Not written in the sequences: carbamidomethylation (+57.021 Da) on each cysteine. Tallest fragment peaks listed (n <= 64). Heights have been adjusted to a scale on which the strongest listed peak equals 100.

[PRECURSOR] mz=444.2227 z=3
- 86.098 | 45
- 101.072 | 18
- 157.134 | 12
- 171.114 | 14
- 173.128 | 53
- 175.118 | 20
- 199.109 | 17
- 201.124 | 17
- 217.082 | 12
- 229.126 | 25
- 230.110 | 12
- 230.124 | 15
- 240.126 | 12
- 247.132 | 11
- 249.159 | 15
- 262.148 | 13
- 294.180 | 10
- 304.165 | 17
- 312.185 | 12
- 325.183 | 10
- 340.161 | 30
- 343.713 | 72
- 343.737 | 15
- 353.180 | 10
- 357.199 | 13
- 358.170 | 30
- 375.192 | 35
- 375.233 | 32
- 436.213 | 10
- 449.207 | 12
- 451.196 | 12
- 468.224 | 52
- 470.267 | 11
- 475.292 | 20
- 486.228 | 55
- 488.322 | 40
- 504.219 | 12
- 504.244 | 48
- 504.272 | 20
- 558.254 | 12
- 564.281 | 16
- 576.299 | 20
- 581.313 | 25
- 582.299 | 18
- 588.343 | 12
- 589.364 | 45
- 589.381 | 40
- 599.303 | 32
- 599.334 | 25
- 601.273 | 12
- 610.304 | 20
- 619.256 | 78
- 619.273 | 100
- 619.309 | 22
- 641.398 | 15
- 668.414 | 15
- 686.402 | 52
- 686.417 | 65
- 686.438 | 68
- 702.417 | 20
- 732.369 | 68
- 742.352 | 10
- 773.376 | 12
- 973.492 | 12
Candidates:
  GATQQILDEAER, probability 0.99
Modified residues: none
Molecular formula: C54H91N17O22
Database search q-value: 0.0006
Taxon: Homo sapiens
Observed mass: 1329.646 Da
Order not shown by the fragments: G1-T3
Fragment annotation:
- y1, 175.118
- y2, 304.165
- y3, 375.192
- y4, 504.244
- y5, 619.273
- y8, 973.492
- b3, 230.110
- b4, 358.170
- b5, 486.228
- b6, 599.303
- b4-H2O, 340.161
- b5-H2O, 468.224
- b6-H2O, 581.313
- b6-NH3, 582.299
- a2, 101.072
- immonium L/I, 86.098

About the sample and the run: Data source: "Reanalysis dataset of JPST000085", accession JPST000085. The sample was taken from Homo sapiens. The sample: strain: 585A1 induced pluripotent stem cell line; material: cells. The digesting enzyme was trypsin. The data come from TripleTOF 5600.